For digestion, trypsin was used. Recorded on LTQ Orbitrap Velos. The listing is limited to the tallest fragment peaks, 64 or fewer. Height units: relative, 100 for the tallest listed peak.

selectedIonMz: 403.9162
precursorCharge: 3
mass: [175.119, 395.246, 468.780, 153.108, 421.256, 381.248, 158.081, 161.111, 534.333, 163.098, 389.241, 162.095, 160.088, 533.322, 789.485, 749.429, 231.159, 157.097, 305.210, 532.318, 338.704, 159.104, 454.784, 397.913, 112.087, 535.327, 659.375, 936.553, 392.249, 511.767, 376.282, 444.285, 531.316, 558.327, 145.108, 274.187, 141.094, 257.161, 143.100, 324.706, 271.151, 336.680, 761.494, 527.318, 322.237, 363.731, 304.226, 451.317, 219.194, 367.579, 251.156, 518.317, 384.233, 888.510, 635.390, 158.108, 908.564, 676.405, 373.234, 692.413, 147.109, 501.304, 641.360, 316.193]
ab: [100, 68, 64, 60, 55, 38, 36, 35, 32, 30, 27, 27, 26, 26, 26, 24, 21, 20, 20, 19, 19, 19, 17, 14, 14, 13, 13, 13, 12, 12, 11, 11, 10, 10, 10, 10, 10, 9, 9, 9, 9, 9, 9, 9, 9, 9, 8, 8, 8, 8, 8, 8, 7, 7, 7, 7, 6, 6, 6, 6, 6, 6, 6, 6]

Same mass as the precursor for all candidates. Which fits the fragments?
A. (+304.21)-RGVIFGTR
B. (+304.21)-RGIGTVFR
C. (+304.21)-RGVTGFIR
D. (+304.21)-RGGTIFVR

D

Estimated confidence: near certain, 99%
Interpreted peaks: imm(R-NH3) 112.09 | y1 175.12 | b1(2+) 231.16 | b2-NH3(2+) 251.16 | y2-NH3 257.16 | y2 274.19 | whole tag 305.21 | b4(2+) 338.70 | b5(2+) 395.25 | parent-H2O(3+) 397.91 | y3 421.26 | b6(2+) 468.78 | b2-NH3 501.30 | b7(2+) 518.32 | y4 534.33 | b3-NH3 558.33 | y5 635.39 | b4-NH3 659.38 | b4 676.41 | y6 692.41 | y7 749.43 | a5 761.49 | b5 789.49 | a6 908.56 | b6 936.55